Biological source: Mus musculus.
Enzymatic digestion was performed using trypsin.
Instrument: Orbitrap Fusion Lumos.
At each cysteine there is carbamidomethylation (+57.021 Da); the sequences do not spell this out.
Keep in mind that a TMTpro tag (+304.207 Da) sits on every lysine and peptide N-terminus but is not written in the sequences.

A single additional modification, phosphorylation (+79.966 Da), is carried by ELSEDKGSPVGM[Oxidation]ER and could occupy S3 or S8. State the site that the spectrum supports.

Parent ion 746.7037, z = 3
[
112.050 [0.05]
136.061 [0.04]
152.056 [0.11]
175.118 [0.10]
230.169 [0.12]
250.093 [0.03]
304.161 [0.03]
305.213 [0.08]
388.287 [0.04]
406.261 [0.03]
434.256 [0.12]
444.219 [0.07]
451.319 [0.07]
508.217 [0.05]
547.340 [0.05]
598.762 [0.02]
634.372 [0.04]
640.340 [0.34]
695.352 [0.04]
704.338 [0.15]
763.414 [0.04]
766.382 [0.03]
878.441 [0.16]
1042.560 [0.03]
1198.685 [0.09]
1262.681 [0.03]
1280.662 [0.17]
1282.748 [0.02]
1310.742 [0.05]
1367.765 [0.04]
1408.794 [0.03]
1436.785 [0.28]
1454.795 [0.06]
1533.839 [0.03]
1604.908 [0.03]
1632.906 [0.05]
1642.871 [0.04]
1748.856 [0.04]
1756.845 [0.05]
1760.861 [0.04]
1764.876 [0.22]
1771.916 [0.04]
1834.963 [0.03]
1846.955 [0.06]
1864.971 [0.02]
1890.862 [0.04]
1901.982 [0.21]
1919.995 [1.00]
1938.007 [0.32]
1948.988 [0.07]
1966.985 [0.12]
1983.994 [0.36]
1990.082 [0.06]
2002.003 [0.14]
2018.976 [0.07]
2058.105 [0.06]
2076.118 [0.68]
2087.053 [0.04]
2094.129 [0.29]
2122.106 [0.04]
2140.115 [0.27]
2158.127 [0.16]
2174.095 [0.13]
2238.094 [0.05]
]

The modification is located at S8, i.e. ELSEDKGS[Phospho]PVGM[Oxidation]ER. For b(4) at 763.414, b(5) at 878.441 and b(6) at 1310.742, S8 gives a match and placement on S3 gives none.

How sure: 99%
Fragment assignments: y(6)-64 = 640.340, b(8)-98 = 1436.785, b(5) = 878.441, y(6) = 704.338, b(1) = 434.256, y(1) = 175.118, tag ion = 305.213, y(4)-64 = 444.219, b(10)-98 = 1632.906, y(4) = 508.217, p = 2238.094, b(2) = 547.340, b(6) = 1310.742, b(4) = 763.414, b(7) = 1367.765, b(3) = 634.372, y(2) = 304.161, a(1) = 406.261, y(9)-98 = 1262.681, b(9)-98 = 1533.839, a(6) = 1282.748